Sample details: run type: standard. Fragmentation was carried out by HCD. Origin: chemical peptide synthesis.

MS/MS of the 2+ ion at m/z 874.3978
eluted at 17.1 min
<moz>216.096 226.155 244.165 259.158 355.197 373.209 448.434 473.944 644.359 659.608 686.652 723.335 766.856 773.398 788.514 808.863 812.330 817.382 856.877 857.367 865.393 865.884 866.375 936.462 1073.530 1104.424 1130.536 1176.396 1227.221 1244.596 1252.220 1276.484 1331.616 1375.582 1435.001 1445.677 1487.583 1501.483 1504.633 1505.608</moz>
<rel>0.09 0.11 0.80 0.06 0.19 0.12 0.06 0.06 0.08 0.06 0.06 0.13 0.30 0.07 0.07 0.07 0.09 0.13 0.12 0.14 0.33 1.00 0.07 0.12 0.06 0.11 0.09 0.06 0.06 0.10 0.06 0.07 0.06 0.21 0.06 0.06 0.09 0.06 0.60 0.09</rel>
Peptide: NTSNSNGHYETAVEPK
Probability correct: 0.99
Alternative assignments: n/a
Bonds covered: 12 of 15; Measured neutral mass: 1746.781 Da; Residues the ladder does not order: T11-V13, P15-K16
Peak identities: b2 (216.096), y2-18 (226.155), y2 (244.165), y3-18 (355.197), y3 (373.209), y6 (644.359), y13^2+ (723.335), y14^2+ (766.856), y7 (773.398), y15-17^2+ (808.863), b8 (812.330), y15^2+ (817.382), p-18^2+ (865.393), p-17^2+ (865.884), y8 (936.462), y9 (1073.530), b10 (1104.424), y10 (1130.536), y11 (1244.596), y12 (1331.616), b13 (1375.582), y13 (1445.677), b14-17 (1487.583), b14 (1504.633)